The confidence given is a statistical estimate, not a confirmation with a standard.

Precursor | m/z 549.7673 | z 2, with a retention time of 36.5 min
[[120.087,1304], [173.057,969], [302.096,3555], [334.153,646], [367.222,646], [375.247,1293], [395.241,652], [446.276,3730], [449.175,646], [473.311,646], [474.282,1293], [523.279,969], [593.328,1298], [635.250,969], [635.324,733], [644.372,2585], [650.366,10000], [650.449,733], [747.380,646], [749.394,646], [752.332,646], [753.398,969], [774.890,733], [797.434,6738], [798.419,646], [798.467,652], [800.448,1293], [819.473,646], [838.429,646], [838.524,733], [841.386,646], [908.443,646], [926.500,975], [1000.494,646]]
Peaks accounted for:
- 375.25: y3
- 446.28: y4
- 593.33: y5
- 650.37: y6
- 797.43: y7
- 926.50: y8
- 173.06: b2
- 302.10: b3
- 449.18: b4
- 908.44: y8-H2O
- 635.25: b6-H2O
Likeliest peptide: DGEFGFATVR
How sure: 99%
Modifications: none
Theoretical neutral mass: 1097.5142 Da
Explained intensity: 61%
Backbone bonds with an ion: 6 of 9
Order taken from the database: D1-G2, T8-R10

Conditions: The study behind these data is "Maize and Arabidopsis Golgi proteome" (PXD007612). The study covers Arabidopsis thaliana and Zea mays. Proteins were proteolysed with trypsin. MS/MS acquired on TripleTOF 5600.